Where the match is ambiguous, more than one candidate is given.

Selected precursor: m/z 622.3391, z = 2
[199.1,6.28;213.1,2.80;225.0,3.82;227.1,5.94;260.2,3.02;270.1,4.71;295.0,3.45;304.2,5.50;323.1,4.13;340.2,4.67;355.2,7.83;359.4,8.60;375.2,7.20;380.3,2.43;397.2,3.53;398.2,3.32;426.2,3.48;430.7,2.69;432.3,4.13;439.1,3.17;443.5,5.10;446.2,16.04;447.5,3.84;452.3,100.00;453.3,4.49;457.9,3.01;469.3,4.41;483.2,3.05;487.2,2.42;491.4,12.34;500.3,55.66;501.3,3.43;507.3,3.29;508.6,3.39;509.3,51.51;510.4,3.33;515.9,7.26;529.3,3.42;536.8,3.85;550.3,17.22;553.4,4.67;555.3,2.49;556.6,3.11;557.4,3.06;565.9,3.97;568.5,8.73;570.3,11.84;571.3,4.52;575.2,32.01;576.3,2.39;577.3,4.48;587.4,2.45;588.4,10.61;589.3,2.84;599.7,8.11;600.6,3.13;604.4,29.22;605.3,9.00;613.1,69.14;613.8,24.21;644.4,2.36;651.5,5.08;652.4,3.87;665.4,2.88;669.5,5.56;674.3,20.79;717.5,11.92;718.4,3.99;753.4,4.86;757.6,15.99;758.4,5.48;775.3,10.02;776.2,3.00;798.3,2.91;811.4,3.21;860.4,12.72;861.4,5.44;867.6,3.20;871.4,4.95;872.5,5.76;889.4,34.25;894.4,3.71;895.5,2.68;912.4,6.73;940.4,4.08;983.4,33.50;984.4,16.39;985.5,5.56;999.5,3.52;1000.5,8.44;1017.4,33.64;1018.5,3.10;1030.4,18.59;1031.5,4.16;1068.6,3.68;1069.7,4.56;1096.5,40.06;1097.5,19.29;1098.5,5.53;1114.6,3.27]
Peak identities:
- y2 +ER, 304.2
- y3 +A, 375.2
- y4 +A, 446.2
- y5 +E, 575.2
- y6 +V, 674.3
- y7 +T, 775.3
- y8 +N, 889.4
- y9 +Q, 1017.4
- y9++, 509.3
- b2 +LI, 227.1
- b3 +Q, 355.2
- b4 +N, 469.3
- b5 +T, 570.3
- b6 +V, 669.5
- b7 +E, 798.3
- b9 +AA, 940.4
- b10 +E, 1069.7
- y8-H2O, 871.4
- y9-H2O, 999.5
- y9-NH3, 1000.5
- y9-H2O++, 500.3
- b5-NH3, 553.4
- a2, 199.1
- parent-H2O++, 613.1
- b5 M+1, 571.3
- y5 M+1, 576.3
- y7 M+1, 776.2
- y9 M+1, 1018.5
Proposed sequence: LIQNTVEAAER
Estimated confidence: very likely, 90%
Theoretical neutral mass: 1242.6568 Da | Share of listed intensity explained: 41% | Bond coverage: 9 of 10 | Specificity: one end was not made by the enzyme | Order taken from the database: none

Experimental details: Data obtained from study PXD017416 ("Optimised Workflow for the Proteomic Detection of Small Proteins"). Cells sonicated; optional small-protein enrichment on 8.5 nm pore styrene-divinylbenzene resin; TCEP/iodoacetamide; digestion with trypsin, Lys-C or Arg-C (RapiGest in main experiment); C18 tips; nanoLC C18 20 cm; top20 CID on Orbitrap Elite or top10 HCD on Q Exactive. Experimental condition: organism: Bacillus subtilis; strain: 168 trp+; material: cells; extract: Arg-C digest; method: LTQ Orbitrap Elite, CID. The proteins were cleaved with trypsin. Fragmentation method: CID. Fragment m/z values are accurate only to about 0.5.